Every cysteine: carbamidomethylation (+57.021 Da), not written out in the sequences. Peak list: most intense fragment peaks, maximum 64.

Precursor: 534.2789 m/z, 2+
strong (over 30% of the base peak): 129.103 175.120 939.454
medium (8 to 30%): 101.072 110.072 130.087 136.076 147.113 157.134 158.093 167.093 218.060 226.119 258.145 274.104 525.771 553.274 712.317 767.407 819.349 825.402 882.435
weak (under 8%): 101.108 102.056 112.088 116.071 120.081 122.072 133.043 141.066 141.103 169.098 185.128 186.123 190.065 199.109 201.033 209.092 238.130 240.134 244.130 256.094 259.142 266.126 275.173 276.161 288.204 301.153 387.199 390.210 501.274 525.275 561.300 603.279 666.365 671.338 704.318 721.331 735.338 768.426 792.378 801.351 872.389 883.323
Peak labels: y1 at 175.12, y3 at 390.21, y4 at 553.27, y5 at 666.37, y6 at 767.41, y7 at 882.44, y8 at 939.45, b2 at 186.12, b3 at 301.15, b5++ at 258.15, y1-NH3 at 158.09, y2-NH3 at 259.14, b2-NH3 at 169.10, a1 at 101.11, precursor-H2O++ at 525.28, precursor-NH3++ at 525.77, internal GDT-H2O at 256.09, internal GDT at 274.10, immonium R-NH3 at 112.09, immonium Y at 136.08
Likeliest peptide: KGDTIYNTR (firm)
Precursor error: +2.4 ppm
Share of listed intensity explained: 34%
Bonds covered: 7 of 8
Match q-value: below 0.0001
From protein: Elongation factor G, mitochondrial (GFM1, Q96RP9)

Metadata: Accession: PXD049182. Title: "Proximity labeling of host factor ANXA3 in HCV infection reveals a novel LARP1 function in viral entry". Digestion was done with trypsin. Fragment spectra were generated by HCD and measured on Q Exactive.